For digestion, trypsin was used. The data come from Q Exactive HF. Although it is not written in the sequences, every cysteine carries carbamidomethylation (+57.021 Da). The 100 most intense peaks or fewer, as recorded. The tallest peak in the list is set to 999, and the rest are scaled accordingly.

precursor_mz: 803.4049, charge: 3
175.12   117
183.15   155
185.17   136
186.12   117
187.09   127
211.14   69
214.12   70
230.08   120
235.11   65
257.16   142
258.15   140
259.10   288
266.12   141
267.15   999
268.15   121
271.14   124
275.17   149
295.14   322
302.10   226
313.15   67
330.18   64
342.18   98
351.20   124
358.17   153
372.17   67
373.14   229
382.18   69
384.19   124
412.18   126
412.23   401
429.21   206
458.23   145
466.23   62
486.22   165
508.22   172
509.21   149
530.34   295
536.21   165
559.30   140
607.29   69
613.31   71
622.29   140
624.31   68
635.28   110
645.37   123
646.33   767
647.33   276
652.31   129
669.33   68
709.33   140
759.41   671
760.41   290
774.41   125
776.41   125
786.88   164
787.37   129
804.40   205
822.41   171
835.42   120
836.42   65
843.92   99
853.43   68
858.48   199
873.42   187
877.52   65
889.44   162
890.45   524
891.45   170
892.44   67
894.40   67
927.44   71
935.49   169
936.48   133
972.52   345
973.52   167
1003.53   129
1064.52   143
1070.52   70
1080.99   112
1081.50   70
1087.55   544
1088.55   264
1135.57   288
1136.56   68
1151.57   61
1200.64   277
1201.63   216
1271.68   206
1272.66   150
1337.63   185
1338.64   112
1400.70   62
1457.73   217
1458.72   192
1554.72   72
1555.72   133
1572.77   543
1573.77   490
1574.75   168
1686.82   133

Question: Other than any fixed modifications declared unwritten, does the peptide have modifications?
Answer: Yes, it has deamidation on N9.

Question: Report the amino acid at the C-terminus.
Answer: K, that is, lysine.

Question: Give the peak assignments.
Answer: 275.17 (y2), 412.23 (y3), 559.30 (y4), 646.33 (y5), 759.41 (y6), 858.48 (y7), 972.52 (y8), 1087.55 (y9), 1200.64 (y10), 1271.68 (y11), 1400.70 (y12), 1457.73 (y13), 1572.77 (y14), 786.88 (y14^2), 295.14 (b2), 382.18 (b3), 652.31 (b6), 257.16 (y2-18), 258.15 (y2-17), 1070.52 (y9-17), 1555.72 (y14-17), 536.21 (b5-17), 635.28 (b6-17), 267.15 (a2), 624.31 (a6), 186.12 (NV-28 internal), 214.12 (NV internal), 230.08 (DN internal), 235.11 (FS internal), 259.10 (SGN internal), 266.12 (HQ internal), 271.14 (GNV internal), 302.10 (N(+0.98)GE internal), 342.18 (GNVA internal), 358.17 (SGNV internal), 372.17 (SFH internal), 373.14 (N(+0.98)GEA internal), 268.15 (a2 13C), 647.33 (y5 13C), 760.41 (y6 13C), 973.52 (y8 13C), 1458.72 (y13 13C), 1573.77 (y14 13C)

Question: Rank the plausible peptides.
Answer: FFSGNVAIN(+0.98)GEALDNVISFHQK
Match confidence: fairly confident, 95%
Alternatives: none found

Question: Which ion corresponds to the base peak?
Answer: Assignment for m/z 267.15: a2, i.e. the first 2 residues (FF), charge 1+, minus CO.

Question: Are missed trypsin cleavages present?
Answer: Count: 0.